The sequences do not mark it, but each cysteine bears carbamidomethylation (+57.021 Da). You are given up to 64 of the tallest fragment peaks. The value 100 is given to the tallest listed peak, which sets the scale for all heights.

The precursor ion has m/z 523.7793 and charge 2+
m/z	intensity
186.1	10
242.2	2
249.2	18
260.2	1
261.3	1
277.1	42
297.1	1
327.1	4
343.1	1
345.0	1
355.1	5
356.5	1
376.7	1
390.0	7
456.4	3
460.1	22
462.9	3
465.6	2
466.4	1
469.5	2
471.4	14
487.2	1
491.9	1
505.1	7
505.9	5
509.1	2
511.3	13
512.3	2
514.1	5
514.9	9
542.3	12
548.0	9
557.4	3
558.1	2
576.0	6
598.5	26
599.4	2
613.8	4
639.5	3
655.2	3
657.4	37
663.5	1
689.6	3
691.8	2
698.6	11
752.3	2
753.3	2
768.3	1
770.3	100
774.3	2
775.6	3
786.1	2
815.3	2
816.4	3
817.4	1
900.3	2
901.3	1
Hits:
1. FEIDAPLNK (prob. 95%)
Modifications: none
Order not shown by the fragments: F1-E2, P6-K9
Fragment matches: {"y7+": 770.3, "b2+": 277.1, "y6+": 657.4, "a2+": 249.2, "y4+": 471.4, "y5+": 542.3, "prec-H2O++": 514.9, "b4+": 505.1, "b3+": 390.0, "b6-H2O+": 655.2}

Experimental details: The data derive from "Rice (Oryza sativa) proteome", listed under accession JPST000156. Organism of origin: Oryza sativa. Recorded for this sample: material: undifferentiated cultured cells; extract: tryptic digest; fraction: SCX fraction 2. The protease here was trypsin. Instrument = LTQ Orbitrap. MS2 resolution: low (0.5 m/z tolerance).